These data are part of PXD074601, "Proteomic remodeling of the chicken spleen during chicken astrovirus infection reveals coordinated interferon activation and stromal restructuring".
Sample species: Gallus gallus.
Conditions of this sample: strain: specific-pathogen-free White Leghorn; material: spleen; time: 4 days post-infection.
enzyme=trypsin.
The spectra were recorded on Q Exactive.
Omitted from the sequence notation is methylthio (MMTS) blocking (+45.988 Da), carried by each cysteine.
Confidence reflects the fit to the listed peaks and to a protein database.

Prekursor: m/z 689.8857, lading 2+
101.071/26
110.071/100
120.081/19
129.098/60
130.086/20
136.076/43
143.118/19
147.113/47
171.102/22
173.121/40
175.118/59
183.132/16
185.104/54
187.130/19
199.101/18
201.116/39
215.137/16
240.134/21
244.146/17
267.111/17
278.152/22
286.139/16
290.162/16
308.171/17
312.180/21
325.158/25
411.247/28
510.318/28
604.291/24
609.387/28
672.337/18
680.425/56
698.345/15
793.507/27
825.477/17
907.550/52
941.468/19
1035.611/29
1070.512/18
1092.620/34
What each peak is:
147.113 y1
825.477 y7
1035.611 y9
130.086 y1-NH3
101.071 a1
110.071 immonium H
Ranking: {"QTNPLLIHVDTK": "90%"}
Modified residues: none; Elemental formula: C61H103N17O19; Calculated monoisotopic mass: 1377.7616 Da; Error: -3.5 ppm; Share of listed intensity explained: 20%; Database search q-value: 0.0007; Neutral mass: 1377.757 Da; Residues whose order the peaks leave open: Q1-N3, P4-L5, L6-T11